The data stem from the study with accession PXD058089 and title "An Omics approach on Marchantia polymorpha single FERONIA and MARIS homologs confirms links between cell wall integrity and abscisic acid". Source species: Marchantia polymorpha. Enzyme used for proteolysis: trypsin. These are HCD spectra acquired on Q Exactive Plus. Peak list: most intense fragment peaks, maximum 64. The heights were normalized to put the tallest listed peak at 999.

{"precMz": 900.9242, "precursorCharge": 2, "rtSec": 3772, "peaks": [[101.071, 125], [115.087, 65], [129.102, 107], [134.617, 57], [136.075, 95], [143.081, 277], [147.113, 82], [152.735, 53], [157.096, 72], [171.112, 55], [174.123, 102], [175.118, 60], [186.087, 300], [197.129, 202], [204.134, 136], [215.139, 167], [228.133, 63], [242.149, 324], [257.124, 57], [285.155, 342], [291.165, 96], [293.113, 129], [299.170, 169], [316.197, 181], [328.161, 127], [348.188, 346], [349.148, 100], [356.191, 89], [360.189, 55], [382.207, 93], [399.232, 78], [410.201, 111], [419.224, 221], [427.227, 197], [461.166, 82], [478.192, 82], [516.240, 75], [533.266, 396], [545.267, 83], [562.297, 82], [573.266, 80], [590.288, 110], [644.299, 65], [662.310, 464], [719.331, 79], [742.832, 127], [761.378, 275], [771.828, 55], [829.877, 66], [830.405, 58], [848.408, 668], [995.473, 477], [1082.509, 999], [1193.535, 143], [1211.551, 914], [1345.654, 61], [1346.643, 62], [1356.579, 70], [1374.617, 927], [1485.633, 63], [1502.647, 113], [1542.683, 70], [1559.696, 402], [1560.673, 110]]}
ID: AAVGQYESFSVENAGSGK (99%)
Modified residues: none
Precursor error: +0.7 ppm
Intensity explained: 86%
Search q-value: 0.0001
Residues the ladder does not order: none
Annotated peaks: immonium Q = 101.071, a2 = 115.087, y1-18 = 129.102, immonium Y = 136.075, b2 = 143.081, y1 = 147.113, int. VG = 157.096, int. AV = 171.112, int. GQ = 186.087, y2 = 204.134, int. AVG = 228.133, b3 = 242.149, int. VGQ = 285.155, y3 = 291.165, int. YE = 293.113, b4 = 299.170, y4 = 348.188, int. GQY = 349.148, int. AVGQ = 356.191, a5 = 399.232, b5-17 = 410.201, y5 = 419.224, b5 = 427.227, int. GQYE = 478.192, y6-17 = 516.240, y6 = 533.266, a6 = 562.297, b6-17 = 573.266, b6 = 590.288, y7-18 = 644.299, y7 = 662.310, b7 = 719.331, y14-18^2+ = 742.832, y8 = 761.378, y15-17^2+ = 771.828, y16^2+ = 829.877, y9-18 = 830.405, y9 = 848.408, y10 = 995.473, y11 = 1082.509, y12-18 = 1193.535, y12 = 1211.551, y13 = 1374.617, y14-17 = 1485.633, y15-17 = 1542.683, y15 = 1559.696